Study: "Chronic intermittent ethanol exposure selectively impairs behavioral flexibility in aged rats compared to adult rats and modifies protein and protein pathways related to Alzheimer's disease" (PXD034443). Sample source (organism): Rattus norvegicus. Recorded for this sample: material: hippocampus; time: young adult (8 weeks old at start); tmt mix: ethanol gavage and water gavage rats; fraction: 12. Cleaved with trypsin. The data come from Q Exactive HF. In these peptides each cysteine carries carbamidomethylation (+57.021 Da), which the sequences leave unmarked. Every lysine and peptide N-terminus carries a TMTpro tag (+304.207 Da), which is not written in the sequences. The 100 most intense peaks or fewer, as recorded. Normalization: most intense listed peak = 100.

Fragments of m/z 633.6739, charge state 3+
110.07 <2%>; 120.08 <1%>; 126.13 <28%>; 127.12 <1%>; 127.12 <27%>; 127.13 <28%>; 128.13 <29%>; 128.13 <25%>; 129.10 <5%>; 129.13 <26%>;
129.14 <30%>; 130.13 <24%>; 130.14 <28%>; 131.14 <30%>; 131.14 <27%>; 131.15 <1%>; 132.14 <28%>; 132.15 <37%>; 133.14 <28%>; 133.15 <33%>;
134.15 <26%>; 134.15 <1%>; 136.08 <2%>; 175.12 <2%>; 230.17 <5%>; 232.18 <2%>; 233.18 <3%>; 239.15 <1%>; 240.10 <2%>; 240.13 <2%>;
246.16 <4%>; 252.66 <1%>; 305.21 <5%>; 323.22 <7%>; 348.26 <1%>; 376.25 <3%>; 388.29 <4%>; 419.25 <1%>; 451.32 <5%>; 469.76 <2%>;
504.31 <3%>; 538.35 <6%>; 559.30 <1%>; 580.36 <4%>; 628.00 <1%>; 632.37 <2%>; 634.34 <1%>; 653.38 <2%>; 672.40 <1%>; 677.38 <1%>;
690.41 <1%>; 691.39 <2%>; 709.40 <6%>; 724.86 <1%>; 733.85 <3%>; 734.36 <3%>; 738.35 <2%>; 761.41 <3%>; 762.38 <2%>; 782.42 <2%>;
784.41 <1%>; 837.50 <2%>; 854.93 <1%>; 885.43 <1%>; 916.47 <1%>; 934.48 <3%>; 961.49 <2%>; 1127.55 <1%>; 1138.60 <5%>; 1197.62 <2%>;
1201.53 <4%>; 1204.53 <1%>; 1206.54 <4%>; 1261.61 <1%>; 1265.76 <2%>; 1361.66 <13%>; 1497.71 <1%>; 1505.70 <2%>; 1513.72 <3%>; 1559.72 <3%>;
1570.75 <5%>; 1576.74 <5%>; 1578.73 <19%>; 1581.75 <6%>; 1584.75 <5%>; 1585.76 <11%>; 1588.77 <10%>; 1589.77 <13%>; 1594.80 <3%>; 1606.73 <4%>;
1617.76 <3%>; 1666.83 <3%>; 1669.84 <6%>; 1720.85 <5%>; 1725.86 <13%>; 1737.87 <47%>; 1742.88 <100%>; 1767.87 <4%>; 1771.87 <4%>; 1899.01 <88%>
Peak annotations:
126.13 → reporter ion
127.12 → reporter ion
127.12 → reporter ion
127.13 → reporter ion
128.13 → reporter ion
128.13 → reporter ion
129.13 → reporter ion
129.14 → reporter ion
130.13 → reporter ion
130.14 → reporter ion
131.14 → reporter ion
131.14 → reporter ion
131.15 → reporter ion
132.14 → reporter ion
132.15 → reporter ion
133.14 → reporter ion
133.15 → reporter ion
134.15 → reporter ion
134.15 → reporter ion
305.21 → intact tag
348.26 → a1
376.25 → b1
451.32 → y1
469.76 → y5 2+
504.31 → b2
538.35 → y2
559.30 → b7 2+
628.00 → p-NH3 3+
653.38 → y3
724.86 → b10 2+
761.41 → b4
762.38 → y10 2+
782.42 → y4
961.49 → b6
1138.60 → y7
1361.66 → b9
1899.01 → p
Peptide matches:
#1 AQQEAEREN[Deamidated]SK	90%
Elemental formula: C66[13C]14H133N19[15N]4O29
Precursor mass error: +0.4 ppm
Matched intensity: 62%
Cleavages seen: 8 of 10
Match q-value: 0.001
Precursor neutral mass: 1898.000 Da